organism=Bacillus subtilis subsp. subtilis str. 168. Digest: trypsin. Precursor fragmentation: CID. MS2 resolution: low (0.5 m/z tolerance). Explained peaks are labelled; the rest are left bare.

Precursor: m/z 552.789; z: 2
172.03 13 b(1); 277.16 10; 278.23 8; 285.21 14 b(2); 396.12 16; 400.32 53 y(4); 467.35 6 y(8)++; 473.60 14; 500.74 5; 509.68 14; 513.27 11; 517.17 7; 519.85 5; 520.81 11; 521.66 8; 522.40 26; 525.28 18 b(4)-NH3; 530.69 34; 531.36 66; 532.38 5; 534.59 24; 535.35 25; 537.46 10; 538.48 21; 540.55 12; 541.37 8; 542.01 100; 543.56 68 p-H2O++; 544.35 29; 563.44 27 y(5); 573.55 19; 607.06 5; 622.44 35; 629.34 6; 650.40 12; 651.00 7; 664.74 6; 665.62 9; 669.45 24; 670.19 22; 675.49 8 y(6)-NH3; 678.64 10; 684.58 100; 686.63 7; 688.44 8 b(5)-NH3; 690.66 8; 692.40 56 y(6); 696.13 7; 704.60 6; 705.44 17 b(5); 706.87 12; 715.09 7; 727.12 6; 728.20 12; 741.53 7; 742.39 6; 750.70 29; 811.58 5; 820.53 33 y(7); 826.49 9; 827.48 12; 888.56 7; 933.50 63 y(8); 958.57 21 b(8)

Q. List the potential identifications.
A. [+43.0058]-QLQEYPGVK
Probability: 0.90

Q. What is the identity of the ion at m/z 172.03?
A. The signal at m/z 172.03 is annotated b(1): the first residue (Q), charge 1+.

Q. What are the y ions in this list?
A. y4, y5, y6, y7 and y8.